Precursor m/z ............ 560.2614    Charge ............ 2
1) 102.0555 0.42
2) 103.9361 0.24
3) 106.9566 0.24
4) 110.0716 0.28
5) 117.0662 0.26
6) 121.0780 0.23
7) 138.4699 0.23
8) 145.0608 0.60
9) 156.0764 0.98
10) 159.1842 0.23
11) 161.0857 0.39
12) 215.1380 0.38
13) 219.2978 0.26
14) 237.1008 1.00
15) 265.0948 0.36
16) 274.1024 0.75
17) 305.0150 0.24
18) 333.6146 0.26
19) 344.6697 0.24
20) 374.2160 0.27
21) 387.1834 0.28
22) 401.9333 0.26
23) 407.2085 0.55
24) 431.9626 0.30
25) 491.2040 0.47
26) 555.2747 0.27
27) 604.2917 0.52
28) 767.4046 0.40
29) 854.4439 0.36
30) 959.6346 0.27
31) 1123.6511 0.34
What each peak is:
156.0764	y1
491.2040	y4
604.2917	y5
145.0608	b2
274.1024	b3
387.1834	b4
117.0662	a2
102.0555	Imm-E
110.0716	Imm-H
Peptide call: SGELEIFGMH (prob. 99%)
PTMs: none
Chemical formula: C49H74N12O16S
Share of listed intensity explained: 38%
Backbone bonds with an ion: 6 of 9
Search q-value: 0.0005
Species: Physcomitrium patens
Specificity: one end was not made by the enzyme
Stretches of unproven order: S1-G2, F7-M9

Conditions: Source organism: Physcomitrium patens. Protein digestion was performed with trypsin. MS2 spectra: HCD, acquired on Q Exactive.